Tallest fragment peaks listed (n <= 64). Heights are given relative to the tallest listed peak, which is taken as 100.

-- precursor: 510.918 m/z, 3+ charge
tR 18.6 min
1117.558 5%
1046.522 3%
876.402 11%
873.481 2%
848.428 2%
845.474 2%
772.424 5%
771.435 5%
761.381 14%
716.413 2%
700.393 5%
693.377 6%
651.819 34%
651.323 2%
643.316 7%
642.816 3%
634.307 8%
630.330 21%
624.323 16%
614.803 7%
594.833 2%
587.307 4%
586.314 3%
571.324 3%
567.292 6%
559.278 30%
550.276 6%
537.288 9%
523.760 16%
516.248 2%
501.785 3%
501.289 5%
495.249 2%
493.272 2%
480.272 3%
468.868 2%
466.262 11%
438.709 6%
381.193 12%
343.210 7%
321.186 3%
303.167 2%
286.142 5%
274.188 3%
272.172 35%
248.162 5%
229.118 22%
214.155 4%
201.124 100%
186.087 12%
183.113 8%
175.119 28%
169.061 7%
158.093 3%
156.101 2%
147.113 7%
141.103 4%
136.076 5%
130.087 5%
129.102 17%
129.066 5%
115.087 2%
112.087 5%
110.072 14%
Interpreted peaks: imm H (110.072), imm R-NH3 (112.087), int. AG (129.066), y(1)-NH3 (158.093), y(1) (175.119), int. GQ (186.087), a(2) (201.124), b(2) (229.118), y(2) (272.172), b(3) (286.142), y(3) (343.210), y(7)^2 (381.193), y(8)^2 (438.709), y(4) (480.272), y(9)^2 (495.249), y(10)^2 (523.760), y(5) (537.288), y(11)-H2O^2 (550.276), y(11)^2 (559.278), y(12)-NH3^2 (614.803), y(6) (624.323), y(13)-H2O^2 (642.816), y(13)-NH3^2 (643.316), y(13)^2 (651.819), y(7) (761.381), y(8) (876.402), y(10) (1046.522), y(11) (1117.558)
Sequence: DLGQAGLDHSGHAPR, probability 0.99
Chemical formula: C63H99N23O22 | Monoisotopic mass: 1529.7335 Da | Backbone bonds with an ion: 13 of 14 | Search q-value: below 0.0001 | Protein: DUF1232 domain-containing protein (FRAAL2314, Q0RNC6) | Position in protein: 95-109 | Species: Frankia alni | Observed mass: 1529.732 Da

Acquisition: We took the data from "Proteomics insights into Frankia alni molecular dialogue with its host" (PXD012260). Taxon: Frankia alni ACN14a. The sample: strain: ACN14a. Protease: trypsin. Measured on Q Exactive.